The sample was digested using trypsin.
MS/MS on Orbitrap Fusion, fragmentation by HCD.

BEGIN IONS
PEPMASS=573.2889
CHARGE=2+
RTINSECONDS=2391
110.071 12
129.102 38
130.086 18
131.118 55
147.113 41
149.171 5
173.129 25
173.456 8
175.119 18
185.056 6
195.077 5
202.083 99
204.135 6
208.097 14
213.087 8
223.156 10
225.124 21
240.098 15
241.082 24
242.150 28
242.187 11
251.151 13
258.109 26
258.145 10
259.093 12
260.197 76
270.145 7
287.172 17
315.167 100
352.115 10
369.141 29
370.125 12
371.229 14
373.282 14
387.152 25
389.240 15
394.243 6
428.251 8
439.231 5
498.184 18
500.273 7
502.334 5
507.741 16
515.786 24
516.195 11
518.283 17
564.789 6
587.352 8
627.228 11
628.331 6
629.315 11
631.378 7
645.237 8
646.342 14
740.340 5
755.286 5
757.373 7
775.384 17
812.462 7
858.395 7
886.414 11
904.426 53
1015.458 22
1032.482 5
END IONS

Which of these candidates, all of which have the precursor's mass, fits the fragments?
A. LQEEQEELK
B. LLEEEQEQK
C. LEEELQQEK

A, peptide LQEEQEELK. Matched b and y ions stand at 9 for A, 2 for B and 2 for C.

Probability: 99%
Peak labels: 147.113 (y(1)+) | 260.197 (y(2)+) | 389.240 (y(3)+) | 518.283 (y(4)+) | 646.342 (y(5)+) | 775.384 (y(6)+) | 904.426 (y(7)+) | 1032.482 (y(8)+) | 242.150 (b(2)+) | 129.102 (y(1)-H2O+) | 130.086 (y(1)-NH3+) | 242.187 (y(2)-H2O+) | 371.229 (y(3)-H2O+) | 500.273 (y(4)-H2O+) | 628.331 (y(5)-H2O+) | 629.315 (y(5)-NH3+) | 757.373 (y(6)-H2O+) | 886.414 (y(7)-H2O+) | 1015.458 (y(8)-NH3+) | 507.741 (y(8)-H2O++) | 225.124 (b(2)-NH3+) | 240.098 (internal QE-H2O) | 241.082 (internal EE-H2O) | 258.109 (internal QE) | 259.093 (internal EE) | 369.141 (internal QEE-H2O) | 387.152 (internal QEE) | 516.195 (internal EEQE)